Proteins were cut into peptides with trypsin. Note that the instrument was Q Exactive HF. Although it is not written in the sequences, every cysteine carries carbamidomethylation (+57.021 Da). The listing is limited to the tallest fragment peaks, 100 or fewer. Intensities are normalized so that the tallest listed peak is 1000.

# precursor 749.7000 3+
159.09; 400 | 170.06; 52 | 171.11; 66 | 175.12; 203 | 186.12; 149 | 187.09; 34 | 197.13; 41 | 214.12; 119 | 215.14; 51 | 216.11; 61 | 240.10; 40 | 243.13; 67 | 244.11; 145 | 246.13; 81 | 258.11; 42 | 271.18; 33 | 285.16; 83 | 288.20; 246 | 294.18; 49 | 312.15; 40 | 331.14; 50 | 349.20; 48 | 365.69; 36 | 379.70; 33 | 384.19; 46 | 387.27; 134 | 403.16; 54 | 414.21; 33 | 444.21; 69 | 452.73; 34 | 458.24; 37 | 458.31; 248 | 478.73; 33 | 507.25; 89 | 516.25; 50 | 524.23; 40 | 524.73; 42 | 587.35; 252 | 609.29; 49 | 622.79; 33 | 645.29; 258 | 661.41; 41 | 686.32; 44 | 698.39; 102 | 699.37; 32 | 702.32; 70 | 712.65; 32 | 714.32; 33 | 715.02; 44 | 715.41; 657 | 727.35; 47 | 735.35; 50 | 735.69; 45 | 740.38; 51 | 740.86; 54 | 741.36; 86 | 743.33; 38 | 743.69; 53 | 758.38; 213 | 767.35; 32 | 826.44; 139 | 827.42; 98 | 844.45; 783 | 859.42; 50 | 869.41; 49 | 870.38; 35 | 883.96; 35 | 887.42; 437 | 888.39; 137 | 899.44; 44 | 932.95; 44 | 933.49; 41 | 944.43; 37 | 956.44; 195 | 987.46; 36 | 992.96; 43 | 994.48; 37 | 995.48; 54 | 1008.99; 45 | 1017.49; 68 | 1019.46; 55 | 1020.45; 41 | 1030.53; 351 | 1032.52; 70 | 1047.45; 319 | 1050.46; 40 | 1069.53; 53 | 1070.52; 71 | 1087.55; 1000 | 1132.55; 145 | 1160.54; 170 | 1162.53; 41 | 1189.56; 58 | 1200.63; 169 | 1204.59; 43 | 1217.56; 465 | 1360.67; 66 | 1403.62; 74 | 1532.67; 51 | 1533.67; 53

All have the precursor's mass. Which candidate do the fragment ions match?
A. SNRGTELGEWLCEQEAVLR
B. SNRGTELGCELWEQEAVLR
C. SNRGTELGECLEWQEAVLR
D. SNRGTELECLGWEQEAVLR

It is D, SNRGTELECLGWEQEAVLR. Matched b and y ions: 16 for A, 18 for B, 16 for C and 24 for D.

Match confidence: firm, 99%
Interpreted peaks: 1087.55 [y9] | 844.45 [y7] | 715.41 [y6] | 1217.56 [b11] | 887.42 [b8] | 159.09 [imm W] | 1030.53 [y8] | 1047.45 [b9] | 645.29 [b6] | 587.35 [y5] | 458.31 [y4] | 288.20 [y2] | 758.38 [b7] | 175.12 [y1] | 1160.54 [b10] | 1200.63 [y10] | 244.11 [int. GW] | 1132.55 [a10] | 826.44 [y7-H2O] | 387.27 [y3] | 698.39 [y6-NH3] | 827.42 [y7-NH3] | 507.25 [y8-NH3++] | 741.36 [b7-NH3] | 1070.52 [y9-NH3] | 702.32 [b12++] | 444.21 [b8++] | 243.13 [int. EL] | 1360.67 [y11] | 171.11 [int. LG] | 216.11 [int. GW-CO] | 1189.56 [a11] | 1019.46 [a9] | 403.16 [int. LEC] | 1533.67 [b13 iso1] | 743.69 [parent-H2O+++] | 740.38 [b7-H2O] | 1532.67 [b13] | 215.14 [int. EL-CO] | 331.14 [int. CLG] | 516.25 [b5] | 869.41 [b8-H2O] | 294.18 [y5++] | 349.20 [y6-H2O++] | 524.73 [b9++ iso1] | 258.11 [int. EQ] | 240.10 [int. EQ-H2O] | 524.23 [b9++] | 414.21 [y7-NH3++] | 379.70 [b7++] | 271.18 [y2-NH3]